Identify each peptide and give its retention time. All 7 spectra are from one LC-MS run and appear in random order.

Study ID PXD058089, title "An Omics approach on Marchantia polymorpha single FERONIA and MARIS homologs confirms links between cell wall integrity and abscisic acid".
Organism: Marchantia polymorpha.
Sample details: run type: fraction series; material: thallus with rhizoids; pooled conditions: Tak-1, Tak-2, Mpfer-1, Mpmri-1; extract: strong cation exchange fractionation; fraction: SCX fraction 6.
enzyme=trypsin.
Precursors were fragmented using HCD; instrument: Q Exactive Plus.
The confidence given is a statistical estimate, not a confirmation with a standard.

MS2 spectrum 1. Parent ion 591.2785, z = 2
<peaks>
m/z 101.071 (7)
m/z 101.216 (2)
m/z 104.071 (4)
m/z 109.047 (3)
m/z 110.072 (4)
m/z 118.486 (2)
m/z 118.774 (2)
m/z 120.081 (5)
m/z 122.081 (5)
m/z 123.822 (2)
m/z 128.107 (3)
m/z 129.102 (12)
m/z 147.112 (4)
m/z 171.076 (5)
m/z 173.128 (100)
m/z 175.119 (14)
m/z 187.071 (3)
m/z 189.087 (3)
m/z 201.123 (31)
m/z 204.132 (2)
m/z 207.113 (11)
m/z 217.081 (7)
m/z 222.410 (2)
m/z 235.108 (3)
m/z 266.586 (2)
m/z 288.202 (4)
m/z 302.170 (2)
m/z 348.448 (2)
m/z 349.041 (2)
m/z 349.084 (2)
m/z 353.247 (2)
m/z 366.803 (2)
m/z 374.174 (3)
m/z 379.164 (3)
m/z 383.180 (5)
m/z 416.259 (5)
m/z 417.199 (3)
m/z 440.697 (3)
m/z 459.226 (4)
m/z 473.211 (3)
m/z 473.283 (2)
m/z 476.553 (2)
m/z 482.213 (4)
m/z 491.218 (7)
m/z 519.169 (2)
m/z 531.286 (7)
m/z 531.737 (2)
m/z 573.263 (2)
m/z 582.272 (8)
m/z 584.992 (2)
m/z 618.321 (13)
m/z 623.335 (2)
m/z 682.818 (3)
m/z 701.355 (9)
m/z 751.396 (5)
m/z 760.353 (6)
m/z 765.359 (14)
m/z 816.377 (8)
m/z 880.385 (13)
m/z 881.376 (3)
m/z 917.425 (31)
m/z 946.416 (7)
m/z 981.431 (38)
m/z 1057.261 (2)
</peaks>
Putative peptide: TVTDM[+15.9949]SDQLR [confident]
Annotated peaks:
- 101.071: imm. Q
- 173.128: a2
- 175.119: y1
- 189.087: int(TD-CO)
- 201.123: b2
- 217.081: int(TD)
- 288.202: y2
- 302.170: b3
- 374.174: y6-H2O++
- 383.180: y6++
- 416.259: y3
- 417.199: b4
- 440.697: y7++
- 482.213: y8-H2O++
- 491.218: y8++
- 531.286: y4
- 582.272: precursor-H2O++
- 618.321: y5
- 701.355: y6-CH4SO
- 765.359: y6
- 880.385: y7
- 917.425: y8-CH4SO
- 981.431: y8
tR = 27.6 min

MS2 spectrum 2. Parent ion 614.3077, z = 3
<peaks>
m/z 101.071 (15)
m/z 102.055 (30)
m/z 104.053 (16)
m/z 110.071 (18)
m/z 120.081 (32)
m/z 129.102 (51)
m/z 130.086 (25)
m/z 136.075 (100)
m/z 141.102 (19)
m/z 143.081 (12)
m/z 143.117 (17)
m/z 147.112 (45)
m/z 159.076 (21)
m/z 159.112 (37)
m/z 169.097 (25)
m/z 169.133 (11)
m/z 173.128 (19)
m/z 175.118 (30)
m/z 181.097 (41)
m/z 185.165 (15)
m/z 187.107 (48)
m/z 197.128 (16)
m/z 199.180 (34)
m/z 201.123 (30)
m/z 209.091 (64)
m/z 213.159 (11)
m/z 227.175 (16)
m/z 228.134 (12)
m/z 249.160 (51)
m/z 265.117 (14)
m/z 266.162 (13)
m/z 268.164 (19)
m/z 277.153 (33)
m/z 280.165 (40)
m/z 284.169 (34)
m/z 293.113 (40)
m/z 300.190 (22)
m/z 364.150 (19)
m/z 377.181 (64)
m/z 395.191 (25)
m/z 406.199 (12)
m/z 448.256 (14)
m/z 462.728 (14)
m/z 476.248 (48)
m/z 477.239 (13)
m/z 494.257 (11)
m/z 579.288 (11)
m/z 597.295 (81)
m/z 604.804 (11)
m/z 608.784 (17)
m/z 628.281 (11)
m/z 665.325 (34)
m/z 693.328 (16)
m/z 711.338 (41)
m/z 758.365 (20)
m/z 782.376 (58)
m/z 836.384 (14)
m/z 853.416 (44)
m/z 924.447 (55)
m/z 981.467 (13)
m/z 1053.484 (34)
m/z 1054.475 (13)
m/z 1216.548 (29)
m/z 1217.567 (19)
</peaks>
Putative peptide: EPVSVLYEAAANPTDHK [confident]
Annotated peaks:
- 102.055: a1
- 110.071: imm. H
- 129.102: y1-H2O
- 130.086: y1-NH3
- 136.075: imm. Y
- 143.081: int(AA)
- 147.112: y1
- 159.112: int(VS-CO)
- 169.097: int(VS-H2O)
- 169.133: int(PV-CO)
- 185.165: int(VL-CO)
- 187.107: int(VS)
- 197.128: int(PV)
- 209.091: b2-H2O
- 213.159: int(VL)
- 249.160: int(LY-CO)
- 265.117: int(YE-CO)
- 277.153: int(LY)
- 284.169: y2
- 293.113: int(YE)
- 300.190: int(SVL)
- 364.150: int(YEA)
- 395.191: b4-H2O
- 462.728: y9++
- 494.257: b5-H2O
- 579.288: y5-H2O
- 597.295: y5
- 608.784: y11++
- 665.325: y12++
- 693.328: y6-H2O
- 711.338: y6
- 758.365: y14++
- 782.376: y7
- 836.384: y8-NH3
- 853.416: y8
- 924.447: y9
- 1053.484: y10
- 1216.548: y11
tR = 70.7 min

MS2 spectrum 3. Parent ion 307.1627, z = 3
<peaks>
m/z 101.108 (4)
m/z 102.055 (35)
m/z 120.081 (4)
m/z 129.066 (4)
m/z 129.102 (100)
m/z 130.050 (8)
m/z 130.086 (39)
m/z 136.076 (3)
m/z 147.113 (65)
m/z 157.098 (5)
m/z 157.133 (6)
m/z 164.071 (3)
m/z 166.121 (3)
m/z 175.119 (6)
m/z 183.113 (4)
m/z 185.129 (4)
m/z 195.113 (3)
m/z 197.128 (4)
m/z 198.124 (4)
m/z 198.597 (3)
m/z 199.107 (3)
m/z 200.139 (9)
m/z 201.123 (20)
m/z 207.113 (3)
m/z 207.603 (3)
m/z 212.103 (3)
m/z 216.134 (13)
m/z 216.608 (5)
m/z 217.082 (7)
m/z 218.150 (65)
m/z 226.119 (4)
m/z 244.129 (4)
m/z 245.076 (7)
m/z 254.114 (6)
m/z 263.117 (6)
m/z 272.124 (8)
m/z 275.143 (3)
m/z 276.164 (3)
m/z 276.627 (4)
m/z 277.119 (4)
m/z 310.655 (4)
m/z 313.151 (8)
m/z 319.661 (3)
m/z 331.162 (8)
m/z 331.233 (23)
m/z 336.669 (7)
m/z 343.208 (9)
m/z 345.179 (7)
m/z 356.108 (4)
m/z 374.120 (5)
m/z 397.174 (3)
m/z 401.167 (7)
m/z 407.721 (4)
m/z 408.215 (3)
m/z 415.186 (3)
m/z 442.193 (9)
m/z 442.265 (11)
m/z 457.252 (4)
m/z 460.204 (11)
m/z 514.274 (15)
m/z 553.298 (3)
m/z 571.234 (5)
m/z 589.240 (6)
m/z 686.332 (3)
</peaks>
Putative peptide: SKDEELAK [confident]
Annotated peaks:
- 101.108: imm. K
- 102.055: imm. E
- 129.102: y1-H2O
- 130.086: y1-NH3
- 147.113: y1
- 157.133: int(LA-CO)
- 166.121: y3++
- 185.129: int(LA)
- 198.124: b2-H2O
- 199.107: b2-NH3
- 200.139: y2-H2O
- 201.123: y2-NH3
- 216.134: b2
- 217.082: int(DE-CO)
- 218.150: y2
- 244.129: int(KD)
- 245.076: int(DE)
- 313.151: b3-H2O
- 331.162: b3
- 331.233: y3
- 356.108: int(DEE-H2O)
- 374.120: int(DEE)
- 407.721: y7-H2O++
- 408.215: y7-NH3++
- 442.193: b4-H2O
- 442.265: y4-H2O
- 460.204: b4
- 571.234: b5-H2O
- 589.240: b5
- 686.332: y6-H2O
tR = 1.1 min

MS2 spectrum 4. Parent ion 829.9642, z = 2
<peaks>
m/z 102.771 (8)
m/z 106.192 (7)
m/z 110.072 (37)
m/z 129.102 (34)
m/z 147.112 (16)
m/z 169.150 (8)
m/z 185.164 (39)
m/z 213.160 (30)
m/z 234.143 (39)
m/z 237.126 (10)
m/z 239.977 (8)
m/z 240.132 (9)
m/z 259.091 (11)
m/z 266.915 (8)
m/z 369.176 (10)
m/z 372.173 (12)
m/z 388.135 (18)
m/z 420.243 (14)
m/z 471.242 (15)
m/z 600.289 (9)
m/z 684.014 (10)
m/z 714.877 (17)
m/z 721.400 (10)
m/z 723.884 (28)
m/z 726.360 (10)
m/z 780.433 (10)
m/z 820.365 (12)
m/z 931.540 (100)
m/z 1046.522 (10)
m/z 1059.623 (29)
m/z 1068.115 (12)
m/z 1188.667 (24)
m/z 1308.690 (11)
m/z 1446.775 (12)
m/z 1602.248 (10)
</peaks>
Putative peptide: VIEEEKPITSLSVSK [confident]
Annotated peaks:
- 129.102: y1-H2O
- 147.112: y1
- 185.164: a2
- 213.160: b2
- 234.143: y2
- 259.091: int(EE)
- 372.173: int(IEE)
- 388.135: int(EEE)
- 420.243: y4
- 471.242: b4
- 600.289: b5
- 714.877: y13-H2O++
- 721.400: y7
- 723.884: y13++
- 780.433: y14++
- 931.540: y9
- 1059.623: y10
- 1188.667: y11
- 1308.690: b12-H2O
- 1446.775: y13
tR = 56.7 min

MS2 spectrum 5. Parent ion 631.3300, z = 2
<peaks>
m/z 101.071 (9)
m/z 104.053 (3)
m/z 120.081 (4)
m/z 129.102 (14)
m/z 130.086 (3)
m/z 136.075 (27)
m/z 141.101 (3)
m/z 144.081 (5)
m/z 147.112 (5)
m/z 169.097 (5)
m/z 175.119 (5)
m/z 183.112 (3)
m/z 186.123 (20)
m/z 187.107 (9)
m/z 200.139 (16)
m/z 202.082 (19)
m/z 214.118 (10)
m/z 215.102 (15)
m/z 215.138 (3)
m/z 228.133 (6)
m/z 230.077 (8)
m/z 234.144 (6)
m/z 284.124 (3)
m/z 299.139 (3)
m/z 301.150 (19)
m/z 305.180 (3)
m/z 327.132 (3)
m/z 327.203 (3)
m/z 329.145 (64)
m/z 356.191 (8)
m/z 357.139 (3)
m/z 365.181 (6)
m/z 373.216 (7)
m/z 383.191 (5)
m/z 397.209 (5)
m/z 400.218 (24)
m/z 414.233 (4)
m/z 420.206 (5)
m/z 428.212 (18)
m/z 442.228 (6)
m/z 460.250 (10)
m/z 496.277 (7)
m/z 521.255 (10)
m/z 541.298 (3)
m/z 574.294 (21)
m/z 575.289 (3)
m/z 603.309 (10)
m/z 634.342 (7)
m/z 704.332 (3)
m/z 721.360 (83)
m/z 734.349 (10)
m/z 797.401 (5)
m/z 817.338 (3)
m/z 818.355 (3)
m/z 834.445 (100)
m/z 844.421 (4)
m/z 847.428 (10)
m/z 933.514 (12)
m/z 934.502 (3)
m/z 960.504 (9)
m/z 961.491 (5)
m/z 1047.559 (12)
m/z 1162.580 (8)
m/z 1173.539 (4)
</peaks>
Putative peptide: VDNVIFNSPTR [confident]
Annotated peaks:
- 120.081: imm. F
- 175.119: y1
- 186.123: int(NV-CO)
- 187.107: a2
- 202.082: int(NS)
- 214.118: int(NV)
- 215.102: b2
- 230.077: int(DN)
- 301.150: a3
- 327.203: int(NVI)
- 329.145: b3
- 356.191: y3-NH3
- 373.216: y3
- 400.218: a4
- 428.212: b4
- 442.228: int(DNVI)
- 460.250: y4
- 541.298: b5
- 574.294: y5
- 704.332: y6-NH3
- 721.360: y6
- 834.445: y7
- 933.514: y8
- 1047.559: y9
- 1162.580: y10
Probable second peptide in the scan: MKEGQQDIYYITGESK (3+), giving y1 147.112, y2 234.144, y4 420.206, y5 521.255, y6 634.342, y7 797.401
tR = 58.8 min

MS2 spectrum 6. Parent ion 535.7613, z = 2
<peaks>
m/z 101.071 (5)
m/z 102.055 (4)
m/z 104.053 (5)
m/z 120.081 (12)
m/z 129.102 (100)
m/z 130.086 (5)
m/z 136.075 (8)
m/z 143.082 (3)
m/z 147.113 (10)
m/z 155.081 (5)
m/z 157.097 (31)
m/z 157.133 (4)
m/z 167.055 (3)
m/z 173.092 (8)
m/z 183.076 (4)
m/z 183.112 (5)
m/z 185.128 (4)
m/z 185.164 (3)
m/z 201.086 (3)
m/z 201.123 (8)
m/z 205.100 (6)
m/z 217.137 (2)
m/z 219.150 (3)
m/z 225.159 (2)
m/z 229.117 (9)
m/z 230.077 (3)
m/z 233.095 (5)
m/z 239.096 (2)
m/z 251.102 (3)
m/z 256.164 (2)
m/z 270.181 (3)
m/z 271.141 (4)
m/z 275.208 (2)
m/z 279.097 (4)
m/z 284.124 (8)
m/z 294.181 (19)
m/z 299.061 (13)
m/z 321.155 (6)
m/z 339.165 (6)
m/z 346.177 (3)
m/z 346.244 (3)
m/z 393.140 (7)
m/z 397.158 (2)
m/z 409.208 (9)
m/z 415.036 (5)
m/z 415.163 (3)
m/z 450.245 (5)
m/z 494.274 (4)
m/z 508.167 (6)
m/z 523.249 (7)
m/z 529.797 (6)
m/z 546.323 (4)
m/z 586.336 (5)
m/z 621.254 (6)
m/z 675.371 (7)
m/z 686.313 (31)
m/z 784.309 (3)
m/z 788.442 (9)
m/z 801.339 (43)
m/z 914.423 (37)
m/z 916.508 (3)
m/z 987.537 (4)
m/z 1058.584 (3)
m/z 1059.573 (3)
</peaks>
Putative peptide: GVLDYNDFK [confident]
Annotated peaks:
- 120.081: imm. F
- 129.102: a2
- 130.086: y1-NH3
- 136.075: imm. Y
- 147.113: y1
- 157.097: b2
- 201.123: int(LD-CO)
- 229.117: int(LD)
- 230.077: int(ND)
- 251.102: int(DY-CO)
- 270.181: b3
- 279.097: int(DY)
- 294.181: y2
- 393.140: int(DYN)
- 409.208: y3
- 508.167: int(DYND)
- 523.249: y4
- 686.313: y5
- 784.309: y6-NH3
- 801.339: y6
- 914.423: y7
tR = 69.2 min

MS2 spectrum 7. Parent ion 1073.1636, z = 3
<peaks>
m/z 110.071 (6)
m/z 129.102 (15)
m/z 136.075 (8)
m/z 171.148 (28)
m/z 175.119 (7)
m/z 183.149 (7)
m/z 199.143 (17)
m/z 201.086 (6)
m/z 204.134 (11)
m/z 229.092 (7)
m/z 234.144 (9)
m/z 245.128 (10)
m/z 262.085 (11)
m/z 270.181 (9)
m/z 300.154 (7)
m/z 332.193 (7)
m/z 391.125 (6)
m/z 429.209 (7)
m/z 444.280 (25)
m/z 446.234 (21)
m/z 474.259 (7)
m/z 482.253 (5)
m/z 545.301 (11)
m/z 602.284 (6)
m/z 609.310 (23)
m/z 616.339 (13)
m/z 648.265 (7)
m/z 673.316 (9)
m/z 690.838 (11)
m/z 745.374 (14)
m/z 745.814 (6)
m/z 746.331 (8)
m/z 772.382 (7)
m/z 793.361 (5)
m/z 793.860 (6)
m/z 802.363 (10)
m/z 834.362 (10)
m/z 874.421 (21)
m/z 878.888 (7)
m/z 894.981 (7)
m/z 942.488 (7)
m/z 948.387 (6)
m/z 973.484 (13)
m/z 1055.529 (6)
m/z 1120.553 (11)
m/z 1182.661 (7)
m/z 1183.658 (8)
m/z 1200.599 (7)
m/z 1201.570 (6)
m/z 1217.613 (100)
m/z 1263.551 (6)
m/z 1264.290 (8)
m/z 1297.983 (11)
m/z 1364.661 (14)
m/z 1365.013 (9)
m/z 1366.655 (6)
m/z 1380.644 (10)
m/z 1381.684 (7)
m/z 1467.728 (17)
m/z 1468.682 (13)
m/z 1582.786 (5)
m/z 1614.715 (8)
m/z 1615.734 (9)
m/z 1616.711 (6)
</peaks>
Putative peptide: TC[+57.0215]EKESVNNSLNNLM[+15.9949]SYPFVEEAVNQGK [confident]
Annotated peaks:
- 129.102: y1-H2O
- 136.075: imm. Y
- 201.086: int(EA)
- 204.134: y2
- 229.092: int(NN)
- 245.128: int(PF)
- 262.085: b2
- 300.154: y6-NH3++
- 332.193: y3
- 391.125: b3
- 429.209: y4-NH3
- 446.234: y4
- 545.301: y5
- 609.310: y11++
- 616.339: y6
- 648.265: b5
- 673.316: int(PFVEEA)
- 690.838: y12++
- 745.374: y7
- 745.814: b13++
- 793.361: b14-H2O++
- 793.860: b14-NH3++
- 802.363: b14++
- 834.362: b7
- 874.421: y8
- 973.484: y9
- 1120.553: y10
- 1200.599: y11-NH3
- 1217.613: y11
- 1467.728: y13
- 1614.715: y14
tR = 83.8 min